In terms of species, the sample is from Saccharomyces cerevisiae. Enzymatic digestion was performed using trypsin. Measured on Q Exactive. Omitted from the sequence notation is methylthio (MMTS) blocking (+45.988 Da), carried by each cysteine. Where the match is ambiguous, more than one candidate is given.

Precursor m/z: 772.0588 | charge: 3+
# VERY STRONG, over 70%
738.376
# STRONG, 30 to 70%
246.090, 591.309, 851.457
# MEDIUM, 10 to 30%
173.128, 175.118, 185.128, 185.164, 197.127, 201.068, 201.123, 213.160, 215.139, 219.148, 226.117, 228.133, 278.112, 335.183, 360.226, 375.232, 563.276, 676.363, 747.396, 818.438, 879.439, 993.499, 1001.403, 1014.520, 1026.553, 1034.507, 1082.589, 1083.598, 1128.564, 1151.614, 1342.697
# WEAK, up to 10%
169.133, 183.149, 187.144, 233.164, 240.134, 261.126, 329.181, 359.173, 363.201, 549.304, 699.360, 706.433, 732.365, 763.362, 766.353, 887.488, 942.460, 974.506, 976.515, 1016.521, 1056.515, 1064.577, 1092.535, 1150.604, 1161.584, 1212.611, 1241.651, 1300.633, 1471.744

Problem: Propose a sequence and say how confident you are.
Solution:
1) MNIELNKETLNYLFSESLR: very likely

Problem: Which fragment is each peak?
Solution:
SL-CO internal	173.128
y1	175.118
TL-CO internal	187.144
TL-H2O internal	197.127
SL internal	201.123
TL internal	215.139
NI internal	228.133
b2	246.090
NY internal	278.112
TLN internal	329.181
b3	359.173
y3	375.232
y5	591.309
b12^2	732.365
y6	738.376
y7	851.457
y8	1014.520
y9	1128.564
y10	1241.651
y11	1342.697
y12	1471.744